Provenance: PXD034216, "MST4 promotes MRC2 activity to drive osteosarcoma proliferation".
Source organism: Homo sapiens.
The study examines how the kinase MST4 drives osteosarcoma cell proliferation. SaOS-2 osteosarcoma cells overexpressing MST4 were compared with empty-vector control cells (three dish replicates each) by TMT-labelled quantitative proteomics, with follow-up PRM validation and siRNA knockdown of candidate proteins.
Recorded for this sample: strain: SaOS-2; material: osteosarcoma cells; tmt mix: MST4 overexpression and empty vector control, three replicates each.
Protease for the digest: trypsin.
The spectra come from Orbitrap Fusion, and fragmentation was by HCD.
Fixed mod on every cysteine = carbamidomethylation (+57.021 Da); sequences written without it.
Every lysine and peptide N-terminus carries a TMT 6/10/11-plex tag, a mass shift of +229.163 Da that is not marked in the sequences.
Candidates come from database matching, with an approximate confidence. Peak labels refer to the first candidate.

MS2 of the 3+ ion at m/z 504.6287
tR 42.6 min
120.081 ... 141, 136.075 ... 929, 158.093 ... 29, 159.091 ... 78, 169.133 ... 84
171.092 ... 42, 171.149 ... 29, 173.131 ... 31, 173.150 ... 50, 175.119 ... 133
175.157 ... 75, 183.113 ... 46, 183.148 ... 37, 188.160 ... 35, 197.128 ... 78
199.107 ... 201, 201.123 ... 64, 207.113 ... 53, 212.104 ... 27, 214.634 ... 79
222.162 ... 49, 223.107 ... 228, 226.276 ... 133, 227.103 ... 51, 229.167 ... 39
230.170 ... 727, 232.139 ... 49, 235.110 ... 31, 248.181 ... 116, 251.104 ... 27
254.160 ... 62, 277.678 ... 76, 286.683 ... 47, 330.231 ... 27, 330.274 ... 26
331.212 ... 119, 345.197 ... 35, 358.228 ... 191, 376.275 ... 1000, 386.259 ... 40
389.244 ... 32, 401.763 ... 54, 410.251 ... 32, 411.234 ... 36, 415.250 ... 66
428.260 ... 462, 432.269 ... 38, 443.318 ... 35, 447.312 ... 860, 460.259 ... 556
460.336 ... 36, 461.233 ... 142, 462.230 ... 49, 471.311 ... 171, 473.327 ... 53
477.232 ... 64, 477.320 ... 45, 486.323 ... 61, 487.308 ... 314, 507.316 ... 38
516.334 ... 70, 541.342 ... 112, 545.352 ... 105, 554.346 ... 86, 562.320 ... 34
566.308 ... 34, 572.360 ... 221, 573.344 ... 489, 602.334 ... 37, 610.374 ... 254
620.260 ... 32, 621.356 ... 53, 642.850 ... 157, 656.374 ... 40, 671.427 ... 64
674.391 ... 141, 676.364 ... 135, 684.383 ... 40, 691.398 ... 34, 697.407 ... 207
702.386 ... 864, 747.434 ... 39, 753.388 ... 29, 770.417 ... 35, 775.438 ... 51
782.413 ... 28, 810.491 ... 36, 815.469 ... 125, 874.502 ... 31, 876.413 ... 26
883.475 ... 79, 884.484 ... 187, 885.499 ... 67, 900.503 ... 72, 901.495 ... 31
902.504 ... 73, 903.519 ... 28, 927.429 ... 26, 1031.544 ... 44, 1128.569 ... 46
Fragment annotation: 136.075 imm. Y | 183.113 internal LS-H2O | 201.123 internal LS | 223.107 internal SY-CO | 230.170 whole tag | 251.104 internal SY | 376.275 y1 | 432.269 a2 | 447.312 y2 | 460.259 b2 | 545.352 a3 | 573.344 b3 | 610.374 y3 | 674.391 a4 | 697.407 y4 | 702.386 b4 | 810.491 y5 | 815.469 b5 | 874.502 a6 | 884.484 b6-H2O | 902.504 b6
Hits: {"TEIELSYAK": "near certain"}
PTMs: only the fixed ones
Error: -0.4 ppm
Explained intensity: 55%
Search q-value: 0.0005
Protein's organism: Homo sapiens